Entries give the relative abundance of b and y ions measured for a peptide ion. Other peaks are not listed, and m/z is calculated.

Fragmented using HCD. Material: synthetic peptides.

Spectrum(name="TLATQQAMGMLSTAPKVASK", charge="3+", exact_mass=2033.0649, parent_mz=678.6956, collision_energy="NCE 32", mass=[1320.7014, 1189.6609, 1132.6394, 1001.5990, 910.4739, 902.4400, 888.5149, 874.9553, 845.4186, 824.4315, 815.9182, 801.4828, 760.4022, 700.4352, 696.3729, 660.8544, 629.3981, 595.3341, 501.3031, 444.7611, 404.2504, 387.2238, 315.2027, 305.1819, 286.1761, 234.1448, 215.1390, 147.1128], abundance=[24, 48, 12, 35, 39, 12, 67, 17, 5, 14, 30, 29, 20, 23, 26, 24, 73, 27, 8, 7, 11, 9, 6, 20, 28, 12, 100, 30], ion=["y13", "y12", "y11", "y10", "y18++", "b9", "y9", "y17++", "b8", "y16++", "b16++", "y8", "y15++", "y7", "y14++", "y13++", "y6", "y12++", "y10++", "y9++", "y4", "b4", "y6++", "y3", "b3", "y2", "b2", "y1"])

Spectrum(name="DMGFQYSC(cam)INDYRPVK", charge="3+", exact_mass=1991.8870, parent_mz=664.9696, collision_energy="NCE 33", mass=[1414.6783, 1251.6150, 1164.5830, 1004.5524, 891.4683, 873.9171, 777.4254, 771.8721, 707.8428, 662.3984, 626.3112, 582.7952, 499.3351, 451.1646, 343.2340, 304.0962, 247.0747, 147.1128], abundance=[15, 47, 29, 26, 72, 100, 26, 30, 57, 77, 62, 15, 20, 10, 25, 76, 74, 64], ion=["y11", "y10", "y9", "y8", "y7", "y14++", "y6", "y12++", "y11++", "y5", "y10++", "y9++", "y4", "b4", "y3", "b3", "b2", "y1"])

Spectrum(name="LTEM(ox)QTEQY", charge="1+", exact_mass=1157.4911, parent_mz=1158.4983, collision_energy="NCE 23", mass=[1045.4143, 977.4244, 944.3666, 849.3658, 815.3240, 720.3232, 668.2886, 619.2756, 540.2300, 491.2170, 439.1823, 344.1816, 310.1397], abundance=[3, 100, 14, 74, 20, 39, 16, 38, 3, 7, 1, 1, 2], ion=["y8", "b8", "y7", "b7", "y6", "b6", "y5", "b5", "y4", "b4", "y3", "b3", "y2"])

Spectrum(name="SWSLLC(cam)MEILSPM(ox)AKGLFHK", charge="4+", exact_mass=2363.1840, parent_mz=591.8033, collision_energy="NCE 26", mass=[1120.5166, 1044.5659, 1007.4325, 947.5131, 945.9855, 889.4435, 809.4282, 747.3494, 743.9080, 679.3867, 630.9928, 622.8446, 593.2981, 587.3188, 566.3026, 539.9546, 522.7866, 496.2744, 474.2347, 361.1506, 284.1717, 274.1186, 201.1201, 147.1128], abundance=[4, 8, 13, 5, 9, 16, 30, 17, 46, 79, 6, 100, 5, 19, 80, 4, 57, 3, 12, 6, 6, 31, 18, 8], ion=["b9", "y9", "b8", "y8", "y16++", "y15++", "y14++", "b6", "y13++", "y12++", "y16+++", "y11++", "y15+++", "b5", "y10++", "y14+++", "y9++", "y13+++", "b4", "b3", "y2", "b2", "y5+++", "y1"])

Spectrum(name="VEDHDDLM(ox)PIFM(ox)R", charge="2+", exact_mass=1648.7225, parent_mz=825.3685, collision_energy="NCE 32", mass=[1169.5330, 1054.5060, 971.3775, 939.4791, 824.3421, 711.3130, 653.7996, 596.2311, 481.2041, 469.2228, 229.1183, 175.1190], abundance=[34, 27, 60, 24, 50, 100, 44, 81, 53, 35, 26, 36], ion=["y9", "y8", "b8", "y7", "b7", "y11++", "y10++", "b5", "b4", "y3", "b2", "y1"])

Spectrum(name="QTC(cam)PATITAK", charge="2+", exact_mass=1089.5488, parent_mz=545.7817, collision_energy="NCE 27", mass=[962.4976, 861.4499, 701.4192, 604.3665, 533.3293, 481.7524, 432.2816, 431.2286, 390.1442, 351.2133, 319.1976, 230.1135, 218.1499, 147.1128], abundance=[4, 30, 100, 7, 12, 1, 8, 21, 6, 24, 12, 11, 9, 12], ion=["y9", "y8", "y7", "y6", "y5", "y9++", "y4", "y8++", "b3", "y7++", "y3", "b2", "y2", "y1"])